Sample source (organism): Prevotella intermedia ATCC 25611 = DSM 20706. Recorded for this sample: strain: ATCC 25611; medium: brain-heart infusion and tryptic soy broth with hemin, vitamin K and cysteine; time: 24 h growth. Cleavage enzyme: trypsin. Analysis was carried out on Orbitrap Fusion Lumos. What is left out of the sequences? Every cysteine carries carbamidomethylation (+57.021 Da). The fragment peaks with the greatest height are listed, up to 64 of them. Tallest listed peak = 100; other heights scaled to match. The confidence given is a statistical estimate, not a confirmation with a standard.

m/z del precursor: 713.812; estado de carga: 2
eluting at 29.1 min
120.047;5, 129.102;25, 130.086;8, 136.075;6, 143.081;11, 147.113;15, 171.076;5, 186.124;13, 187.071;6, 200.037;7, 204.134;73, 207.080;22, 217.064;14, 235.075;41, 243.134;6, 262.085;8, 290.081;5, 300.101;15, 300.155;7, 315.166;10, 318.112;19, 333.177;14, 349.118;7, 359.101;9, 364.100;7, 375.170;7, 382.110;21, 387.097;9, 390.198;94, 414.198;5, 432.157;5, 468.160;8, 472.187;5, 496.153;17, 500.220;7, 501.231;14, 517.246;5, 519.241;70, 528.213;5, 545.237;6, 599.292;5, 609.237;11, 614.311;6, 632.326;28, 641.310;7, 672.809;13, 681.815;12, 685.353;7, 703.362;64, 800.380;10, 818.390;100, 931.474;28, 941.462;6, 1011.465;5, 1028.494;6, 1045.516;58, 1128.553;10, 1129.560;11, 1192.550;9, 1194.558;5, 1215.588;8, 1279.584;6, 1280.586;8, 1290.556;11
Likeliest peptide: M(ox)SM(ox)NLDALEGEGK
Conf.: 0.99
PTMs: oxidation on M1 and oxidation on M3; Elemental formula: C56H95N15O24S2; Intensity explained: 87%; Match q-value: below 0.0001; Protein: Beta sliding clamp (dnaN, A0A0H5B8Y4)
Fragment ions: 120.047: a(1), 129.102: y(1)-H2O, 130.086: y(1)-NH3, 147.113: y(1), 171.076: b(2)-CH4SO, 186.124: y(2)-H2O, 187.071: int(DA), 204.134: y(2), 207.080: a(2), 217.064: b(2)-H2O, 235.075: b(2), 243.134: int(LE), 262.085: int(M(ox)N), 300.155: int(LDA), 315.166: y(3)-H2O, 318.112: b(3)-CH4SO, 333.177: y(3), 349.118: int(SM(ox)N), 364.100: b(3)-H2O, 375.170: int(M(ox)NL), 382.110: b(3), 390.198: y(4), 414.198: int(NLDA), 432.157: b(4)-CH4SO, 468.160: a(4), 496.153: b(4), 501.231: y(5)-H2O, 519.241: y(5), 545.237: b(5)-CH4SO, 609.237: b(5), 614.311: y(6)-H2O, 632.326: y(6), 681.815: parent-CH4SO++, 685.353: y(7)-H2O, 703.362: y(7), 800.380: y(8)-H2O, 818.390: y(8), 931.474: y(9), 1028.494: y(10)-NH3, 1045.516: y(10), 1128.553: y(11)-CH4SO, 1129.560: y(11)-CH4SO M+1, 1192.550: y(11), 1215.588: y(12)-CH4SO, 1279.584: y(12), 1280.586: y(12) M+1